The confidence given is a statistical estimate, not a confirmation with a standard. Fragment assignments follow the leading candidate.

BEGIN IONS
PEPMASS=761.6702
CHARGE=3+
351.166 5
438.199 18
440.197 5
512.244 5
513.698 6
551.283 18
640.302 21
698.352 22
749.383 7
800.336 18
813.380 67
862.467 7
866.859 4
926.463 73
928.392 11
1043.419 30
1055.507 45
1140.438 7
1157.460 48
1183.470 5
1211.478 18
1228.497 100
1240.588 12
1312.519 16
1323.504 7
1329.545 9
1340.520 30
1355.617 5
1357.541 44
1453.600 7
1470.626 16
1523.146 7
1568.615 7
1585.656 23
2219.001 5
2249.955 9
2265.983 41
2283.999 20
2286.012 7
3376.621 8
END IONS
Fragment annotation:
351.17 y3
438.20 y4
512.24 b4
513.70 b8-NH3++
551.28 y5
640.30 b5
698.35 y6
749.38 y7-CH4SO
800.34 b6
813.38 y7
862.47 y8-CH4SO
866.86 b14++
926.46 y8
928.39 b7
1043.42 b8
1055.51 y9
1140.44 b9-NH3
1157.46 b9
1211.48 b10-NH3
1228.50 b10
1240.59 y11
1329.55 a11
1340.52 b11-NH3
1355.62 y12
1357.54 b11
1453.60 b12-NH3
1470.63 b12
1568.62 b13-NH3
1585.66 b13
Peptide: RPEEQC(cam)QDNAELDFISGM(ox)K (99%)
Mods: carbamidomethylation on C6 and oxidation on M18; Chemical formula: C93H147N27O36S2; Monoisotopic mass: 2281.9943 Da; Mass error: -2.4 ppm; Explained intensity: 84%; Bond coverage: 13 of 18; Protein: A-kinase anchor protein 4 (Akap4, Q60662); Protein positions: 671-689; Protein's organism: Mus musculus; Stretches of unproven order: R1-E4, G17-K19

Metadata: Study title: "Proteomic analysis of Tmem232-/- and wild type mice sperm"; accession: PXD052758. The sample derives from Mus musculus. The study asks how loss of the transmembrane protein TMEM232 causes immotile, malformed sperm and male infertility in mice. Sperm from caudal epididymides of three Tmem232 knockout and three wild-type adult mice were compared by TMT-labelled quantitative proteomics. The sample: material: sperm from caudal epididymis; time: 8 weeks old; multiplexed genotypes: Tmem232 knockout and wild type. For digestion, trypsin was used. Instrument for these spectra: timsTOF Pro. Charge deconvolution was applied to those fragments whose charge was readable.